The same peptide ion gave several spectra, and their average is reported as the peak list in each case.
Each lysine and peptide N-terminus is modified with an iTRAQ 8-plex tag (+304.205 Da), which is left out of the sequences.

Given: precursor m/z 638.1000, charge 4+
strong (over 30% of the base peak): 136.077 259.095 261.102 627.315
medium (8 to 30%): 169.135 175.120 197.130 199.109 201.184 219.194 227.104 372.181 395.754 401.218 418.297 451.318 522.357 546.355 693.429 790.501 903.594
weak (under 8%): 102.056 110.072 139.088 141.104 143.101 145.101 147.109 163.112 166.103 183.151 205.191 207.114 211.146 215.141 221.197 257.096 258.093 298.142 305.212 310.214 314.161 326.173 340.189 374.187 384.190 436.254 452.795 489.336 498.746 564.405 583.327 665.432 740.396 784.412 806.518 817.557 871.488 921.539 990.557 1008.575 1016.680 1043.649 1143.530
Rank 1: MFSNTEELLPVISFN(deam)AK
How sure: strong
Not ruled out: n/a
Formula: C102[13C]14H185N25[15N]2O34S | Explained intensity: 11% | Bonds covered: 7 of 16
Fragment assignments:
ion	m/z
y1	451.318
y2	522.357
immonium E	102.056
b1	436.254
cleaved tag	305.212
b7	1143.530
y5	871.488
b2	583.327
b4	784.412

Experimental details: Taxon: Escherichia coli. Fragmentation by HCD.